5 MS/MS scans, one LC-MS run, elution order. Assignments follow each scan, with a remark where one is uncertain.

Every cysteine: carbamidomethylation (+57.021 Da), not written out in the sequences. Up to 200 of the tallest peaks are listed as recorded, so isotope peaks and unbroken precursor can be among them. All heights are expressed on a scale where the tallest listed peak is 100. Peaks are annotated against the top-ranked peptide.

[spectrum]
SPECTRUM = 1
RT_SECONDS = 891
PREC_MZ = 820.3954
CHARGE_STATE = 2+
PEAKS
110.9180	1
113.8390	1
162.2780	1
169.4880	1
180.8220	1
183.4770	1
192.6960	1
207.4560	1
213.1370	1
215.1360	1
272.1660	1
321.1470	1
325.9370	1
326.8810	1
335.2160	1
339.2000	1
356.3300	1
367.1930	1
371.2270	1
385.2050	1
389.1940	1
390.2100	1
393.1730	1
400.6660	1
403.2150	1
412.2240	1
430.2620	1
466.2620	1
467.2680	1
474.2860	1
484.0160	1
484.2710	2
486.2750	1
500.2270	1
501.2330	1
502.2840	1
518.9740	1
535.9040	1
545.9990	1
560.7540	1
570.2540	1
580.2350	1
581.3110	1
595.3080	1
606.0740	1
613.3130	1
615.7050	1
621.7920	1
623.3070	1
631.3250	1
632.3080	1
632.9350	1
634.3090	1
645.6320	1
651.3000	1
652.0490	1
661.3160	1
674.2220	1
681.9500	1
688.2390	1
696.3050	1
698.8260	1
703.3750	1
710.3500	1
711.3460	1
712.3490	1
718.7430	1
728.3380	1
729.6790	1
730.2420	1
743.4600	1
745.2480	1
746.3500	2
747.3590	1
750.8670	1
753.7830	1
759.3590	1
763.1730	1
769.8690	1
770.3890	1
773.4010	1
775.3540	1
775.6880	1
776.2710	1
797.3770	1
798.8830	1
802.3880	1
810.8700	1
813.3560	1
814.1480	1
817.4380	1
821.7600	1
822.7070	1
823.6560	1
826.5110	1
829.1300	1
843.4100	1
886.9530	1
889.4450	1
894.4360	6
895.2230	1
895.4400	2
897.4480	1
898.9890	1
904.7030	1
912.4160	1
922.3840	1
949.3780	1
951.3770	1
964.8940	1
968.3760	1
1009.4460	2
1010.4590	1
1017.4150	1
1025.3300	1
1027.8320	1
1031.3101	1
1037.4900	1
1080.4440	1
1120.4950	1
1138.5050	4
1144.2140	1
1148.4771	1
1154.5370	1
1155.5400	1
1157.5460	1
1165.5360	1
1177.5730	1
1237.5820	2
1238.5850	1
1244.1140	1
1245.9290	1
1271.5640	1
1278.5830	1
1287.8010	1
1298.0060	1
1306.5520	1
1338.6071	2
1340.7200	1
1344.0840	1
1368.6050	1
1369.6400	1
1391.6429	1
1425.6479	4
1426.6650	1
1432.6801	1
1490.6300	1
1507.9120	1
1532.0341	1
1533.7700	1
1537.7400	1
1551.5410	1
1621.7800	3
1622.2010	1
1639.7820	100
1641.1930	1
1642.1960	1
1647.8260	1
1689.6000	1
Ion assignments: 215.1360 b2, 272.1660 y2, 385.2050 b4-H2O, 403.2150 b4, 474.2860 a5, 484.2710 b5-H2O, 502.2840 b5, 560.7540 y10-H2O++, 613.3130 b6-H2O, 631.3250 b6, 710.3500 y6, 728.3380 b7-H2O, 746.3500 b7, 747.3590 b7 isotope, 769.8690 y14++, 797.3770 y7, 843.4100 b8, 894.4360 y8, 895.4400 y8 isotope, 912.4160 b9-H2O, 1120.4950 y10-H2O, 1138.5050 y10, 1338.6071 y12, 1368.6050 b13, 1425.6479 y13, 1639.7820 precursor
Best match: TLSTVEDPSSHDVPR
Chance of being right: 90%

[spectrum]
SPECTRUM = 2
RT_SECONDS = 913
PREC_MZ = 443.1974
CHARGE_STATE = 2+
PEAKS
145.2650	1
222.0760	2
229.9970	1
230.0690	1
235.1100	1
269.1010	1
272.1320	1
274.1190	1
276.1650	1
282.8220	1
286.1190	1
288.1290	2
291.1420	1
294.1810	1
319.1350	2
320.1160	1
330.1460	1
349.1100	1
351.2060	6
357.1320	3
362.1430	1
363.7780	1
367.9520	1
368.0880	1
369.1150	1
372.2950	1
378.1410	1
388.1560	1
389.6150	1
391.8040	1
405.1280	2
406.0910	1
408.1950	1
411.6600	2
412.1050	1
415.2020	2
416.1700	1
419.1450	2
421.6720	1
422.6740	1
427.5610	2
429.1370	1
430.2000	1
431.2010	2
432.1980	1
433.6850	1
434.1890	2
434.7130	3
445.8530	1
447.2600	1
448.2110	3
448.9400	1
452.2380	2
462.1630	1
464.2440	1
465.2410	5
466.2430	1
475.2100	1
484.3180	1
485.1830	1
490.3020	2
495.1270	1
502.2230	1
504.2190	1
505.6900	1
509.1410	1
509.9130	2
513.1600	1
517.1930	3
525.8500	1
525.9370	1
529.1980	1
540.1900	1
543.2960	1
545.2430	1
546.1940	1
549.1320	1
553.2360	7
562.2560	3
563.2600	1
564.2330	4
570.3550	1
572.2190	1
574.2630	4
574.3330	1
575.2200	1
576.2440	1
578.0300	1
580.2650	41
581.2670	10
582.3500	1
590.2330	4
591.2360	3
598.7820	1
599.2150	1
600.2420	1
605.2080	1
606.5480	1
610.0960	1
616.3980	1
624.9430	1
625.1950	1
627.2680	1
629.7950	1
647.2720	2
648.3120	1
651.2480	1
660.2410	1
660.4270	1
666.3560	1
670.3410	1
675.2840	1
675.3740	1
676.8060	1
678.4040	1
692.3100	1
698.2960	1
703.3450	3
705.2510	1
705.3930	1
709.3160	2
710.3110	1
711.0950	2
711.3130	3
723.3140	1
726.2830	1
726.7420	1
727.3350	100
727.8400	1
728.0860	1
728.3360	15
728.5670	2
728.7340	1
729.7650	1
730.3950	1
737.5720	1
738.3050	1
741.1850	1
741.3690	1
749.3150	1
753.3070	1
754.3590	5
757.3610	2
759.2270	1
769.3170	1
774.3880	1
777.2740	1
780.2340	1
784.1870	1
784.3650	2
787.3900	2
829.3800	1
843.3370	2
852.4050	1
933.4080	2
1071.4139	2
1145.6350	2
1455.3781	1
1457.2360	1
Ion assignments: 288.1290 b3-H2O, 294.1810 y2, 351.2060 y3, 448.2110 y4-NH3, 465.2410 y4, 466.2430 y4 isotope, 562.2560 y5-H2O, 563.2600 y5-H2O isotope, 575.2200 b6-NH3, 580.2650 y5, 581.2670 y5 isotope, 727.3350 y6, 728.3360 y6 isotope
Best match: GTFDNGFK
Chance of being right: 75%

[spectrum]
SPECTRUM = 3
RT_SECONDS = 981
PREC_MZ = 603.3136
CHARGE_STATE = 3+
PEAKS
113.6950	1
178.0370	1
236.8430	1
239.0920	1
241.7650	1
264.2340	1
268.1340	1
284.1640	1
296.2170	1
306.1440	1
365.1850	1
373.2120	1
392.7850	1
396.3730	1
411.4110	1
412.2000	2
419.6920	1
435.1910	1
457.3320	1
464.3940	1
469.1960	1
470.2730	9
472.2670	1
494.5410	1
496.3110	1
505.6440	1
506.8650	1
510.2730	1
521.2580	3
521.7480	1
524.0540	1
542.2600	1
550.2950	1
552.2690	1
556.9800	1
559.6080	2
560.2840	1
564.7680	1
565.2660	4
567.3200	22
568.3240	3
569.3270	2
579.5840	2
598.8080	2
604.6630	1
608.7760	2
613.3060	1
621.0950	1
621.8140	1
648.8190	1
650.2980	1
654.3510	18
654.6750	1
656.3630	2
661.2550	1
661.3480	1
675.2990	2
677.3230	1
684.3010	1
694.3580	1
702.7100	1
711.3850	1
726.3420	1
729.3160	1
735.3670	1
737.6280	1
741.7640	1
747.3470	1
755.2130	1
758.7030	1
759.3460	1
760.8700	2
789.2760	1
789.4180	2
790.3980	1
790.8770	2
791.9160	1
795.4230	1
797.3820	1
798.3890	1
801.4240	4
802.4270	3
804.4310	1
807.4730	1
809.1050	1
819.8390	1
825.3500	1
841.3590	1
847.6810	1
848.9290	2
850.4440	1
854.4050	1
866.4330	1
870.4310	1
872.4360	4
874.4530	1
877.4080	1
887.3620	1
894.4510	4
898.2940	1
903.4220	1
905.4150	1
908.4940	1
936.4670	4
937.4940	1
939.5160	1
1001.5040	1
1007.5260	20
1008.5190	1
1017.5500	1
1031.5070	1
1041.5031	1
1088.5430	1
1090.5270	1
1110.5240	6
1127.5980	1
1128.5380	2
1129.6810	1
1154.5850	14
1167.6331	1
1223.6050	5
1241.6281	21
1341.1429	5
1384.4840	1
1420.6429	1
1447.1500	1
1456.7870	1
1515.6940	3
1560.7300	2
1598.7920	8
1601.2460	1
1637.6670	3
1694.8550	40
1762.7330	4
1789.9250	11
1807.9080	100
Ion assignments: 284.1640 y5++, 306.1440 internal AFS, 373.2120 y3, 470.2730 y4, 510.2730 internal QRPQ, 550.2950 y5-NH3, 567.3200 y5, 568.3240 y5 isotope, 569.3270 y5 2nd isotope, 648.8190 y12-NH3++, 654.3510 y6, 694.3580 internal PQRPQS, 735.3670 y13++, 790.3980 y14-H2O++, 790.8770 y14-NH3++, 801.4240 y7, 802.4270 y7 isotope, 1001.5040 y9, 1007.5260 b9, 1088.5430 y10, 1154.5850 b10, 1223.6050 b11-H2O, 1241.6281 b11, 1694.8550 y15
Best match: LPQRPQSEAFSPPPTR
Chance of being right: 90%

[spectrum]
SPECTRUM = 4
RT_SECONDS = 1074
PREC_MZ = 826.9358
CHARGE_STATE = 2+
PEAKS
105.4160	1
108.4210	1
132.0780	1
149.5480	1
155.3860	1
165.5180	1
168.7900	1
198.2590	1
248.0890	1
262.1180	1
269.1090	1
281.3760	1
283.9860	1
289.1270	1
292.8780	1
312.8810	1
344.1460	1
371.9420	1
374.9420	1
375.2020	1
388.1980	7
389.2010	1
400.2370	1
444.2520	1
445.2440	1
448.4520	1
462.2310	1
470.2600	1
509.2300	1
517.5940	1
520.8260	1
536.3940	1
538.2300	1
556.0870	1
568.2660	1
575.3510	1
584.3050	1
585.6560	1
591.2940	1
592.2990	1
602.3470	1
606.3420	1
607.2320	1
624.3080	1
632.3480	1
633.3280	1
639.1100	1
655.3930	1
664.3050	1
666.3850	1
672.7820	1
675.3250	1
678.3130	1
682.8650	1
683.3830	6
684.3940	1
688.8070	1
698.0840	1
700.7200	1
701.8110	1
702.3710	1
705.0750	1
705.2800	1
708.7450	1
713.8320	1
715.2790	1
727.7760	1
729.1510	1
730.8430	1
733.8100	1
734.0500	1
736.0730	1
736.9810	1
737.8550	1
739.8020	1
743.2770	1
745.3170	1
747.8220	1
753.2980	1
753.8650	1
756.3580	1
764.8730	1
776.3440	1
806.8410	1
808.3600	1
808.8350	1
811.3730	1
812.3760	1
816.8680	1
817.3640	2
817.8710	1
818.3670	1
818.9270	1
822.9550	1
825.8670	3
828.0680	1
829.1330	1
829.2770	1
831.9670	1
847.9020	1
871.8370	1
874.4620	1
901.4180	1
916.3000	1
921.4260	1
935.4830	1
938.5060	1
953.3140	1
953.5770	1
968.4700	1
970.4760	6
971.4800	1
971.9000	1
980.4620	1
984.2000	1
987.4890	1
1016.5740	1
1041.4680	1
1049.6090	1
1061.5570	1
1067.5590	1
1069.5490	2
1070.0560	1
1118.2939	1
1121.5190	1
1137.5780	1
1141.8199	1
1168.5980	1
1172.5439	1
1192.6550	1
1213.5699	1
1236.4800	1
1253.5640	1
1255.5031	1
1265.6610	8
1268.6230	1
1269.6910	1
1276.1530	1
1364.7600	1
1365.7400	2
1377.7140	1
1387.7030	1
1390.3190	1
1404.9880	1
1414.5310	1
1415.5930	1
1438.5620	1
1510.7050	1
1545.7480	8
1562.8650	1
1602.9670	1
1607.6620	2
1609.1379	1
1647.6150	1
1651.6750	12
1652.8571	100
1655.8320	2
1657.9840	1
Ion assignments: 289.1270 b2, 388.1980 b3, 389.2010 b3 isotope, 591.2940 b11++, 633.3280 y12++, 655.3930 a6, 682.8650 y13++, 683.3830 b6, 938.5060 b9, 970.4760 y9, 971.4800 y9 isotope, 1069.5490 y10, 1168.5980 y11, 1265.6610 y12, 1377.7140 b13, 1652.8571 precursor
Best match: CKVPVVPGTENPVEK
Chance of being right: 90%

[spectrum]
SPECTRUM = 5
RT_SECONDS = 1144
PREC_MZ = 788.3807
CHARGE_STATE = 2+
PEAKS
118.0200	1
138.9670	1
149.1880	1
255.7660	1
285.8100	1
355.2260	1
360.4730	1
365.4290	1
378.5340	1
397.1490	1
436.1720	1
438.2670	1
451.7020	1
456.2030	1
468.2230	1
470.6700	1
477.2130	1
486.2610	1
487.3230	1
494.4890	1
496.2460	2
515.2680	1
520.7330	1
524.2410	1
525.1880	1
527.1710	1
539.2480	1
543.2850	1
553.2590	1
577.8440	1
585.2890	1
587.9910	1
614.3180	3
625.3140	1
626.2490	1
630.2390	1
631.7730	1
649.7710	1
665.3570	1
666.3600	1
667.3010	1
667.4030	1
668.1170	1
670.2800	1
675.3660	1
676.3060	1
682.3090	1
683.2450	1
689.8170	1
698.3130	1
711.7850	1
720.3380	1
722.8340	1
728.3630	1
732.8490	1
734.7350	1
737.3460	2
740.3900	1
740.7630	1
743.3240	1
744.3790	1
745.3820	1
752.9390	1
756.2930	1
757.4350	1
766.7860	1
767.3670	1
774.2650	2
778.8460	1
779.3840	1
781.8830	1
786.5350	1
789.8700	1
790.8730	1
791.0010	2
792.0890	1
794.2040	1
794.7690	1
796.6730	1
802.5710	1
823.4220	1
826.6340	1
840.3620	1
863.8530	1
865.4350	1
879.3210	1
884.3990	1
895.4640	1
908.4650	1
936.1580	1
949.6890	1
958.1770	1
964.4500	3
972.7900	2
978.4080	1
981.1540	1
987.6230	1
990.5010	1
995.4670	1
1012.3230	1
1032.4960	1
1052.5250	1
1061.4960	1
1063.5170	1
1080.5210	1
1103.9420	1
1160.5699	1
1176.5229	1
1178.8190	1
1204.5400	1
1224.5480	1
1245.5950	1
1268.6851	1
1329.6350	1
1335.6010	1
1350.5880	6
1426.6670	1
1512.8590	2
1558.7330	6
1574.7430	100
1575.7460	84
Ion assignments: 496.2460 y4, 524.2410 b5, 682.3090 y6, 779.3840 precursor-H2O++, 823.4220 b8, 1052.5250 y10, 1080.5210 b11
Best match: HSIEGSLVAGEYADK
Chance of being right: 60%

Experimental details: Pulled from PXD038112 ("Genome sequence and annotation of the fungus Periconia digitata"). The sample analysed here came from Periconia digitata. Recorded for this sample: strain: Y3 (CNCM I-4278); material: mycelium. Enzyme used for proteolysis: trypsin. The mass spectrometer was timsTOF Pro.